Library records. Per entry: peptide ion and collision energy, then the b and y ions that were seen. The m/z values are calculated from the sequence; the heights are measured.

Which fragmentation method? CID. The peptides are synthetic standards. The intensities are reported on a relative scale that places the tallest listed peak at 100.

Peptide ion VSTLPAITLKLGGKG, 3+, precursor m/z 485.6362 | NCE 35
187.108		7 <b2>,
204.134		1 <y2>,
216.134		1 <y5²⁺>,
261.156		1 <y3>,
280.182		1 <y6²⁺>,
288.155		1 <b3>,
318.177		1 <y4>,
387.248		1 <y8²⁺>,
401.239		4 <b4>,
431.261		1 <y5>,
443.790		1 <y9²⁺>,
479.308		1 <y10²⁺>,
512.824		1 <b10²⁺>,
527.835		72 <y11²⁺>,
559.356		1 <y6>,
569.329		1 <b6>,
569.366		1 <b11²⁺>,
584.377		13 <y12²⁺>,
597.876		1 <b12²⁺>,
626.387		2 <b13²⁺>,
634.900		100 <y13²⁺>,
672.440		1 <y7>,
678.417		16 <y14²⁺>,
682.413		1 <b7>,
690.435		4 <b14²⁺>,
773.488		1 <y8>,
783.461		1 <b8>,
886.572		1 <y9>,
957.609		1 <y10>,
1024.640		1 <b10>,
1054.662		1 <y11>,
1167.746		1 <y12>

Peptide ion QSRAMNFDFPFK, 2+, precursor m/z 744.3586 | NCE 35
216.098		1 <b2>,
294.181		9 <y2>,
344.663		3 <b6²⁺>,
372.199		4 <b3>,
391.234		23 <y3>,
418.198		2 <b7²⁺>,
443.236		8 <b4>,
475.711		10 <b8²⁺>,
523.244		2 <y8²⁺>,
538.302		66 <y4>,
549.245		6 <b9²⁺>,
574.277		10 <b5>,
636.813		15 <y10²⁺>,
653.329		11 <y5>,
671.306		47 <b11²⁺>,
680.329		40 <y11²⁺>,
688.320		25 <b6>,
800.398		6 <y6>,
835.388		14 <b7>,
914.441		6 <y7>,
950.415		100 <b8>,
1045.481		5 <y8>,
1097.483		22 <b9>,
1116.518		8 <y9>,
1194.536		4 <b10>,
1272.619		2 <y10>,
1341.604		12 <b11>,
1359.651		10 <y11>

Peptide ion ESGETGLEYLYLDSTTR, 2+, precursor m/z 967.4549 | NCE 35
276.167		1 <y2>,
377.214		2 <y3>,
403.146		3 <b4>,
464.246		21 <y4>,
484.756		1 <y8²⁺>,
504.194		3 <b5>,
561.215		5 <b6>,
579.273		41 <y5>,
674.299		12 <b7>,
687.351		1 <y11²⁺>,
692.357		53 <y6>,
715.862		3 <y12²⁺>,
766.386		5 <y13²⁺>,
803.342		13 <b8>,
830.907		2 <y14²⁺>,
855.421		100 <y7>,
859.418		9 <y15²⁺>,
902.934		4 <y16²⁺>,
968.505		1 <y8>,
1079.489		32 <b10>,
1131.568		78 <y9>,
1242.552		26 <b11>,
1260.611		67 <y10>,
1355.637		19 <b12>,
1373.695		12 <y11>,
1430.716		29 <y12>,
1470.663		10 <b13>,
1531.764		23 <y13>,
1557.696		2 <b14>,
1660.807		1 <y14>,
1717.828		1 <y15>,
1759.791		5 <b16>

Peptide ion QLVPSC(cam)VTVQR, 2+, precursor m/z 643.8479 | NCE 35
242.150		13 <b2>,
303.178		3 <y2>,
341.218		47 <b3>,
402.246		4 <y3>,
425.216		2 <y7²⁺>,
438.271		4 <b4>,
473.742		97 <y8²⁺>,
503.294		9 <y4>,
523.277		16 <y9²⁺>,
525.303		1 <b5>,
579.819		5 <y10²⁺>,
602.362		11 <y5>,
685.334		1 <b6>,
762.393		4 <y6>,
784.402		3 <b7>,
849.425		3 <y7>,
885.450		1 <b8>,
946.477		100 <y8>,
984.518		2 <b9>,
1045.546		11 <y9>,
1112.577		2 <b10>,
1158.630		1 <y10>

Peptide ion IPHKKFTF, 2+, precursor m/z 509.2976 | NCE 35
166.086		1 <y1>,
211.144		1 <b2>,
267.134		2 <y2>,
271.652		1 <y4²⁺>,
335.700		1 <y5²⁺>,
348.203		1 <b3>,
376.234		1 <b6²⁺>,
404.229		100 <y6²⁺>,
414.202		1 <y3>,
426.758		3 <b7²⁺>,
452.756		42 <y7²⁺>,
476.298		1 <b4>,
542.297		2 <y4>,
604.393		1 <b5>,
670.392		5 <y5>,
751.461		1 <b6>,
807.451		6 <y6>,
852.509		1 <b7>,
904.504		1 <y7>

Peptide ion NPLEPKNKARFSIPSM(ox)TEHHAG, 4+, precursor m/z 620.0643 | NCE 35
184.084		1 <y5³⁺>,
211.101		4 <y4²⁺>,
212.103		4 <b2>,
266.778		1 <y7³⁺>,
284.135		8 <y3>,
325.187		8 <b3>,
326.146		6 <y6²⁺>,
328.140		2 <y9³⁺>,
331.522		1 <b9³⁺>,
340.192		4 <b6²⁺>,
383.556		1 <b10³⁺>,
397.214		2 <b7²⁺>,
399.664		10 <y7²⁺>,
421.194		17 <y4>,
432.579		4 <b11³⁺>,
443.180		2 <y8²⁺>,
454.230		15 <b4>,
461.261		4 <b8²⁺>,
461.589		4 <b12³⁺>,
491.706		23 <y9²⁺>,
495.902		2 <y13³⁺>,
496.780		3 <b9²⁺>,
499.284		5 <b13³⁺>,
519.581		5 <y14³⁺>,
531.635		7 <b14³⁺>,
548.248		9 <y10²⁺>,
550.237		12 <y5>,
551.282		17 <b5>,
562.279		39 <y15³⁺>,
574.830		9 <b10²⁺>,
591.764		87 <y11²⁺>,
600.293		37 <y16³⁺>,
609.658		6 <b16³⁺>,
642.992		11 <y17³⁺>,
643.340		11 <b17³⁺>,
648.365		4 <b11²⁺>,
651.284		28 <y6>,
665.298		4 <y12²⁺>,
675.343		100 <y18³⁺>,
679.377		2 <b6>,
686.354		4 <b18³⁺>,
691.881		12 <b12²⁺>,
718.357		11 <y19³⁺>,
732.041		12 <b19³⁺>,
743.349		6 <y13²⁺>,
748.423		56 <b13²⁺>,
777.727		35 <b20³⁺>,
778.867		12 <y14²⁺>,
788.402		11 <y21³⁺>,
793.420		8 <b7>,
796.949		3 <b14²⁺>,
798.320		9 <y7>,
801.406		9 <b21³⁺>,
840.465		20 <b15²⁺>,
842.915		25 <y15²⁺>,
885.352		7 <y8>,
899.936		3 <y16²⁺>,
913.983		8 <b16²⁺>,
921.515		1 <b8>,
963.984		1 <y17²⁺>,
964.507		3 <b17²⁺>,
982.405		8 <y9>,
992.552		1 <b9>,
1012.510		3 <y18²⁺>,
1029.028		4 <b18²⁺>,
1095.489		1 <y10>,
1148.653		1 <b10>,
1182.100		1 <y21²⁺>

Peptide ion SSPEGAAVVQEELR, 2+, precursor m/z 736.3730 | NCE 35
272.124		1 <b3>,
288.203		8 <y2>,
401.167		3 <b4>,
417.246		8 <y3>,
436.745		1 <y7²⁺>,
458.188		2 <b5>,
472.264		1 <y8²⁺>,
507.783		1 <y9²⁺>,
529.225		9 <b6>,
536.293		1 <y10²⁺>,
546.288		25 <y4>,
600.262		13 <b7>,
600.815		13 <y11²⁺>,
674.347		50 <y5>,
692.857		3 <y13²⁺>,
699.331		34 <b8>,
773.415		100 <y6>,
798.399		23 <b9>,
872.484		62 <y7>,
926.458		13 <b10>,
943.521		61 <y8>,
1014.558		11 <y9>,
1055.500		7 <b11>,
1071.579		26 <y10>,
1184.543		6 <b12>,
1200.622		4 <y11>,
1297.627		9 <b13>,
1297.675		9 <y12>

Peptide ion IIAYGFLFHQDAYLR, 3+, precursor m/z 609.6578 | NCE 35
175.119		1 <y1>,
226.137		1 <y3²⁺>,
227.175		5 <b2>,
261.655		1 <y4²⁺>,
288.203		1 <y2>,
298.213		2 <b3>,
319.169		1 <y5²⁺>,
383.198		1 <y6²⁺>,
451.728		1 <y7²⁺>,
461.276		1 <b4>,
518.297		1 <b5>,
522.303		1 <y4>,
525.262		2 <y8²⁺>,
531.792		1 <b9²⁺>,
581.804		2 <y9²⁺>,
595.821		1 <b10²⁺>,
637.330		1 <y5>,
653.335		1 <b11²⁺>,
655.338		1 <y10²⁺>,
665.366		1 <b6>,
683.849		6 <y11²⁺>,
688.854		1 <b12²⁺>,
765.380		6 <y12²⁺>,
765.389		6 <y6>,
770.385		1 <b13²⁺>,
778.450		1 <b7>,
800.899		100 <y13²⁺>,
826.927		1 <b14²⁺>,
857.441		4 <y14²⁺>,
902.448		1 <y7>,
925.518		1 <b8>,
1049.516		1 <y8>,
1162.600		1 <y9>,
1366.690		1 <y11>,
1539.763		1 <b13>

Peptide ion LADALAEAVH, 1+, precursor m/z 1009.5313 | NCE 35
300.155		1 <b3>,
326.182		11 <y3>,
371.193		6 <b4>,
455.225		9 <y4>,
484.277		11 <b5>,
526.262		12 <y5>,
555.314		32 <b6>,
639.346		8 <y6>,
684.356		31 <b7>,
710.383		39 <y7>,
755.393		93 <b8>,
825.410		10 <y8>,
854.462		100 <b9>,
896.447		2 <y9>

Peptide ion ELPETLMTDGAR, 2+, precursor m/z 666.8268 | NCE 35
243.134		1 <b2>,
246.156		1 <y2>,
303.178		2 <y3>,
340.187		1 <b3>,
382.192		1 <y7²⁺>,
418.204		3 <y4>,
432.716		1 <y8²⁺>,
469.229		1 <b4>,
497.237		1 <y9²⁺>,
519.252		9 <y5>,
545.763		100 <y10²⁺>,
570.277		1 <b5>,
602.306		2 <y11²⁺>,
650.293		21 <y6>,
683.361		3 <b6>,
763.377		6 <y7>,
814.401		2 <b7>,
864.424		5 <y8>,
915.449		1 <b8>,
993.467		1 <y9>,
1030.476		1 <b9>,
1087.498		1 <b10>,
1090.520		9 <y10>,
1158.535		1 <b11>,
1203.604		1 <y11>

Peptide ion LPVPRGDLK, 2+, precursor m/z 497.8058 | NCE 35
147.113		2 <y1>,
211.144		4 <b2>,
260.197		49 <y2>,
282.187		1 <b5²⁺>,
310.213		3 <b3>,
343.203		1 <y6²⁺>,
368.211		1 <b7²⁺>,
375.224		1 <y3>,
392.737		3 <y7²⁺>,
407.265		1 <b4>,
424.753		1 <b8²⁺>,
432.245		4 <y4>,
441.264		26 <y8²⁺>,
563.366		1 <b5>,
588.346		1 <y5>,
620.388		1 <b6>,
685.399		15 <y6>,
735.415		100 <b7>,
784.468		5 <y7>,
848.499		6 <b8>,
881.520		2 <y8>

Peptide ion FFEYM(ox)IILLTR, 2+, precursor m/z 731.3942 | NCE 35
276.167		31 <y2>,
295.144		23 <b2>,
389.251		52 <y3>,
424.187		21 <b3>,
438.273		1 <y7²⁺>,
502.335		100 <y4>,
519.804		3 <y8²⁺>,
584.326		8 <y9²⁺>,
587.250		12 <b4>,
615.419		49 <y5>,
657.860		12 <y10²⁺>,
728.503		1 <y6>,
734.285		1 <b5>,
847.370		31 <b6>,
875.538		39 <y7>,
960.454		65 <b7>,
1038.602		69 <y8>,
1073.538		49 <b8>,
1167.644		65 <y9>,
1186.622		40 <b9>,
1287.669		11 <b10>,
1314.713		1 <y10>

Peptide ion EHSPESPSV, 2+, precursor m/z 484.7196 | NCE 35
205.118		7 <y2>,
226.100		1 <b4²⁺>,
267.109		5 <b2>,
302.171		100 <y3>,
334.138		1 <b6²⁺>,
354.141		6 <b3>,
382.664		14 <b7²⁺>,
389.203		25 <y4>,
426.180		41 <b8²⁺>,
451.194		1 <b4>,
518.246		1 <y5>,
580.236		21 <b5>,
615.298		4 <y6>,
667.268		83 <b6>,
702.330		4 <y7>,
764.321		4 <b7>,
839.389		1 <y8>,
851.353		21 <b8>